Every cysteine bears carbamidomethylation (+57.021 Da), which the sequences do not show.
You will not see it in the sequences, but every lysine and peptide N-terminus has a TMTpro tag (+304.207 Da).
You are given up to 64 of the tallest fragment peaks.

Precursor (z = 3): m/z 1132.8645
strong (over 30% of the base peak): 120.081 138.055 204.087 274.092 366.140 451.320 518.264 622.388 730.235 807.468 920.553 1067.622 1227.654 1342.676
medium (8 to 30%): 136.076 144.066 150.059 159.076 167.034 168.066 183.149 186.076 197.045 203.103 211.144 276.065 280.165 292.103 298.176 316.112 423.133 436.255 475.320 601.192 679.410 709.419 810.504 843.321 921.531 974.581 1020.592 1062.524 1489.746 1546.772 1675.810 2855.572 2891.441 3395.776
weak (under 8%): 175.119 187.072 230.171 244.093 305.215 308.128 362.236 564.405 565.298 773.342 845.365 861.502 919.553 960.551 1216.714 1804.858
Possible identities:
- GLFGQLFCDFGEEMVLTDSNGEQPLSAM	0.99
Formula: C142[13C]7H227N33[15N]2O49S3 | Monoisotopic mass: 3395.5685 Da | Precursor error: +0.9 ppm | Intensity explained: 52% | Bonds covered: 16 of 27 | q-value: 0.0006 | Protein: Ubiquitin-like modifier-activating enzyme 1 (Uba1, Q5U300) | Position in protein: 193-220 | Neutral mass: 3395.572 Da | Termini: one end was not made by the enzyme | Order taken from the database: M14-Q23, P24-L25, S26-A27
Peak labels:
920.553: b6
1067.622: b7
807.468: b5
120.081: Imm-F
1342.676: b9
518.264: y5
622.388: b3
1227.654: b8
423.133: int. FCD
150.059: y1
183.149: int. PL-CO
1489.746: b10
475.320: b2
1546.772: b11
298.176: int. PLS
211.144: int. PL
316.112: int. GEE
1675.810: b12
280.165: int. PLS-H2O
276.065: int. CD
159.076: int. SA
679.410: b4
362.236: b1
308.128: y3
305.215: cleaved tag
187.072: int. GE
1804.858: b13

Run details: The specimen is from Rattus norvegicus. Conditions of this sample: material: hippocampus; time: young adult (8 weeks old at start); tmt mix: ethanol gavage and water gavage rats; fraction: 4. Protein cleavage by trypsin. The experiment used Q Exactive HF as its mass spectrometer.